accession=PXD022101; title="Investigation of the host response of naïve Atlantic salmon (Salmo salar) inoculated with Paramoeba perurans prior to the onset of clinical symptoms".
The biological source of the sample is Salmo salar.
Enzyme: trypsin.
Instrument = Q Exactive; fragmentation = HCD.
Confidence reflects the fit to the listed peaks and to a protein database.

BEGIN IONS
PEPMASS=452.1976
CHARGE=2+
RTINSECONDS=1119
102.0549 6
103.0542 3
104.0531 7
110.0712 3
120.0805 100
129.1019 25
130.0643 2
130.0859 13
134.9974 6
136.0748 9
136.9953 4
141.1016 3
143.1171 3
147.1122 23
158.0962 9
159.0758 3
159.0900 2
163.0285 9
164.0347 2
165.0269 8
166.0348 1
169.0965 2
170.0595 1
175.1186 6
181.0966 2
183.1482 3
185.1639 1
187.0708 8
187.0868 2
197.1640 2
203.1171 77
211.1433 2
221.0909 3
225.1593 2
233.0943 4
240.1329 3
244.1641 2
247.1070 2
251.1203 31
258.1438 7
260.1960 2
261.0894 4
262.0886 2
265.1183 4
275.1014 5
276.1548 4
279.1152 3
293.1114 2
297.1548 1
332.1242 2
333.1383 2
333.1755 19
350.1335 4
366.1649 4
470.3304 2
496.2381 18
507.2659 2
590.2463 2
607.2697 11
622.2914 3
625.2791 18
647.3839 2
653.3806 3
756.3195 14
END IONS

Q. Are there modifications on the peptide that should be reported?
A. The answer is no.

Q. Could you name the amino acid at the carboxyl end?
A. That is lysine (K).

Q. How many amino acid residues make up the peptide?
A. The peptide is 7 residues long.

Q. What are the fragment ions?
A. [(147.1122, "y1+ +K"), (276.1548, "y2+ +E"), (333.1755, "y3+ +G"), (496.2381, "y4+ +Y"), (625.2791, "y5+ +E"), (756.3195, "y6+ +M"), (279.1152, "b2+ +FM"), (129.1019, "y1-H2O+"), (130.0859, "y1-NH3+"), (258.1438, "y2-H2O+"), (607.2697, "y5-H2O+"), (251.1203, "a2+"), (159.0758, "int(GE-CO)"), (187.0708, "int(GE)"), (221.0909, "int(YG)"), (233.0943, "int(ME-CO)"), (261.0894, "int(ME)"), (265.1183, "int(EY-CO)"), (275.1014, "int(EY-H2O)"), (293.1114, "int(EY)"), (332.1242, "int(EYG-H2O)"), (350.1335, "int(EYG)"), (102.0549, "immonium E"), (104.0531, "immonium M"), (120.0805, "immonium F"), (136.0748, "immonium Y")]

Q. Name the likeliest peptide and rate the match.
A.
  FMEYGEK (99%)